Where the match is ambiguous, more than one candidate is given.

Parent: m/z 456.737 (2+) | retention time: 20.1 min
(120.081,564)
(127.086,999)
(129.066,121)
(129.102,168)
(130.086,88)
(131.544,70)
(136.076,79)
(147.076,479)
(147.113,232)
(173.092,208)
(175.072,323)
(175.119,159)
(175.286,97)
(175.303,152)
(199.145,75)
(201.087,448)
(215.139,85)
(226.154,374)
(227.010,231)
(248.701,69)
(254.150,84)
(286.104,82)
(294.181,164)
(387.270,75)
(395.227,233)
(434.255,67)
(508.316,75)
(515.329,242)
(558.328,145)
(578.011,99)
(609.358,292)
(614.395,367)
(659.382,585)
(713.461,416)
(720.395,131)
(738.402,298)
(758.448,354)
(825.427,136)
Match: SSETLTFK
Confidence: almost certain, 99%
Formula: C40H65N9O15 | Explained intensity: 37% | Cleavages seen: 7 of 7 | Source protein: DNA methyltransferase 1-associated protein 1 (DMAP1, Q9NPF5) | Protein positions: 41-48 | Species: Homo sapiens | Neutral mass: 911.459 Da | Order not shown by the fragments: none
Explained peaks: imm F = 120.08, a2 = 147.08, b2 = 175.07, y6 = 738.40, y5 = 609.36, y3 = 395.23, y1 = 147.11, y1-H2O = 129.10, y2 = 294.18, y7 = 825.43, y6-H2O = 720.40, y1-NH3 = 130.09, b3-H2O = 286.10, y4 = 508.32

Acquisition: The sample under study is from Homo sapiens. Recorded for this sample: treatment: bait: KAT6A-P300 fusion. Proteins were proteolysed with trypsin. Mass spectrometer Orbitrap Exploris 480, fragmentation HCD.